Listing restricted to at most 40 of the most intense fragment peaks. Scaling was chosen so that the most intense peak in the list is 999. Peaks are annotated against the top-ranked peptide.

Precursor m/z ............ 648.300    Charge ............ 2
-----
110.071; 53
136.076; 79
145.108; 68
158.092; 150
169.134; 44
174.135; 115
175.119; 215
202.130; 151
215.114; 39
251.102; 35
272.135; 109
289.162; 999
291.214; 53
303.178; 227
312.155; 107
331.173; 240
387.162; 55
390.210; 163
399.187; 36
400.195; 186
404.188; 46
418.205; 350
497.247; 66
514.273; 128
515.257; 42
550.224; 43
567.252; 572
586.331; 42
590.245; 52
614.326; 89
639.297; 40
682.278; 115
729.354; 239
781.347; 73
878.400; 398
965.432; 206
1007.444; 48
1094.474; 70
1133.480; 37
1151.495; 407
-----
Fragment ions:
y1: 175.119
y3: 289.162
y4: 404.188
y5: 567.252
y6: 682.278
y7: 781.347
y8: 878.400
y9: 965.432
y10: 1094.474
b1: 202.130
b2: 331.173
b3: 418.205
b4: 515.257
b5: 614.326
b6: 729.354
b8: 1007.444
y1-NH3: 158.092
y2-NH3: 215.114
y3-NH3: 272.135
y4-NH3: 387.162
y5-NH3: 550.224
b3-H2O: 400.195
b4-H2O: 497.247
a1: 174.135
a2: 303.178
a3: 390.210
a5: 586.331
precursor-H2O++: 639.297
internal PVD: 312.155
internal SPVD: 399.187
internal PVDYD: 590.245
imm(Y): 136.076
cleaved tag: 145.108
Sequences that fit:
1. [+144.1021]-GESPVDYDGGR [0.99]
Chemical formula: C51[13C]3H82N15[15N]O21
Calculated monoisotopic mass: 1294.5911 Da
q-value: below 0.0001
Organism: Mus musculus
Precursor neutral mass: 1294.585 Da
Order not fixed by the main ion series: none

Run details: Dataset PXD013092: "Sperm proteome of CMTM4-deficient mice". The sample material stems from Mus musculus. The sample: material: sperm; itraq mix: Cmtm4 knockout and wild type. The digesting enzyme was trypsin. The data come from Q Exactive.